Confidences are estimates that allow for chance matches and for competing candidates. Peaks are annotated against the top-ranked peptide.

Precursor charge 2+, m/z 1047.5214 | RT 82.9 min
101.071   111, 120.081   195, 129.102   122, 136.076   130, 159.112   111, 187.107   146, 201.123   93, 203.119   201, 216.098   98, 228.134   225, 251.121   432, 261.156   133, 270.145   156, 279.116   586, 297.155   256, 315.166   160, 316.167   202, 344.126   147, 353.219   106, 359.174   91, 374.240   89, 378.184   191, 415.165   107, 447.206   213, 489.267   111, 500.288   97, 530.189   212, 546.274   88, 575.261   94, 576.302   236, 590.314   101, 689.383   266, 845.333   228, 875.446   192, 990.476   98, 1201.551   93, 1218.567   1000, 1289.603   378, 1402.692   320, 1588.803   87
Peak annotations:
261.156	y2
374.240	y3
489.267	y4
576.302	y5
689.383	y6
875.446	y8
990.476	y9
1218.567	y11
1289.603	y12
1402.692	y13
1588.803	y15
279.116	b2
378.184	b3
129.102	y1-H2O
575.261	b5-H2O
251.121	a2
159.112	int(SV-CO)
187.107	int(SV)
201.123	int(LS)
216.098	int(QS)
228.134	int(VQ)
297.155	int(VQS-H2O)
315.166	int(VQS)
344.126	int(PMD)
359.174	int(MVQ)
415.165	int(APMD)
530.189	int(PMDAD)
101.071	immonium Q
120.081	immonium F
Proposed sequence: FMVQSVLAPMDADLSDLNK
Reliability: 0.90
Could also be: none in contention
Formula: C91H148N22O30S2; Monoisotopic mass: 2093.0173 Da; Precursor mass error: +5.2 ppm; Backbone bonds with an ion: 13 of 18; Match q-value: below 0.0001; Residues whose order the peaks leave open: F1-M2, S5-V6, P9-M10, A12-D13, N18-K19

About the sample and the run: Sample source (organism): Drosophila melanogaster. Proteins were digested with trypsin. The measurements used Q Exactive as the mass spectrometer and HCD for fragmentation.